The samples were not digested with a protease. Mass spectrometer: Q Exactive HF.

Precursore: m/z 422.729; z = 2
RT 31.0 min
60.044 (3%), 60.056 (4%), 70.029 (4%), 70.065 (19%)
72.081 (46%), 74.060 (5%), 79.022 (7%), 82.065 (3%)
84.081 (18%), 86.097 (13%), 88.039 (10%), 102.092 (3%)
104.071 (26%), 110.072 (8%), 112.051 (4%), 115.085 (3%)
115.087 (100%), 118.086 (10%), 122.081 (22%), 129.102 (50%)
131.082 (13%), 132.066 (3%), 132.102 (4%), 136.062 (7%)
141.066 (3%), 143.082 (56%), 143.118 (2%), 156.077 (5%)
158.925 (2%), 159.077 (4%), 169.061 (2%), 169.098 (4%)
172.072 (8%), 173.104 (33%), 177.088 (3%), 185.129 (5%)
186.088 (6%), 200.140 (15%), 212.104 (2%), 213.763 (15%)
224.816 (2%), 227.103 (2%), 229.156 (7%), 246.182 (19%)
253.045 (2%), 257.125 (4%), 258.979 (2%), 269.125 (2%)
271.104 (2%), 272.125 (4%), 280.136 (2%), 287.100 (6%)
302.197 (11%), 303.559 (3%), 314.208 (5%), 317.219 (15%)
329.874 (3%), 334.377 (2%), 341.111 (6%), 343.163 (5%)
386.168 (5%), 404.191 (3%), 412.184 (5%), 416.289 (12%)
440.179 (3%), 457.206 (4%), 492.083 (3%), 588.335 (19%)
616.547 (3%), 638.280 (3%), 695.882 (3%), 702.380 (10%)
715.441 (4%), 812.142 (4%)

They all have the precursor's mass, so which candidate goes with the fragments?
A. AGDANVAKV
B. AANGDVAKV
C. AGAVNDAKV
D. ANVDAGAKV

Choice B, AANGDVAKV.

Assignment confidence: 0.99
Assignments:
| m/z | ion |
|---|---|
| 72.081 | Imm-V |
| 84.081 | Imm-K-NH3 |
| 88.039 | Imm-D |
| 115.087 | a2 |
| 118.086 | y1 |
| 143.082 | b2 |
| 172.072 | NG internal |
| 186.088 | AN internal |
| 200.140 | AK internal |
| 229.156 | y2-NH3 |
| 246.182 | y2 |
| 257.125 | b3 |
| 272.125 | GDV internal |
| 287.100 | NGD internal |
| 317.219 | y3 |
| 343.163 | GDVA internal |
| 386.168 | NGDV internal |
| 416.289 | y4 |
| 588.335 | y6 |
| 702.380 | y7 |